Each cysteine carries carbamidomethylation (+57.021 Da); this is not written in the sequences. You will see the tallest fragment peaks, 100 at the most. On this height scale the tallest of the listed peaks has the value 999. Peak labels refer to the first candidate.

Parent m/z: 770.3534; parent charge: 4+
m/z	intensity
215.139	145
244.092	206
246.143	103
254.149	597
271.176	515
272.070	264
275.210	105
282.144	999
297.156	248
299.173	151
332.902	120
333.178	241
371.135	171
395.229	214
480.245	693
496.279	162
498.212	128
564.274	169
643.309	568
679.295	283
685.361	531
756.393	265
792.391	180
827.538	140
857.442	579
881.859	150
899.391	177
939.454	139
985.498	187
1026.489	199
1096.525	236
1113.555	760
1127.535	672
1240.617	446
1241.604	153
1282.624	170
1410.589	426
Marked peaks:
mz,ion
272.070,b2
297.156,internal PAQ
333.178,y3
371.135,b3
480.245,y4
643.309,y5
756.393,y6
857.442,y7
985.498,y8
1096.525,y9-NH3
1113.555,y9
1410.589,b12
Proposed peptide: CQ(-nh3)VKDHEDSSLQWSNPAQQTLYFGEK
Est. probability: 30%
Other contenders: CQVKDHEDSSLQ(-nh3)WSNPAQQTLYFGEK [5%]
Observed mass: 3077.384 Da

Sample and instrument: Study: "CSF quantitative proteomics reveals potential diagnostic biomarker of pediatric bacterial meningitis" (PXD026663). Sample from Homo sapiens. Recorded for this sample: material: cerebrospinal fluid. Peptides were produced with trypsin as the protease. The data come from Q Exactive. Peaks come from MaxQuant's processed lists, in which most multiply charged fragments are given as 1+.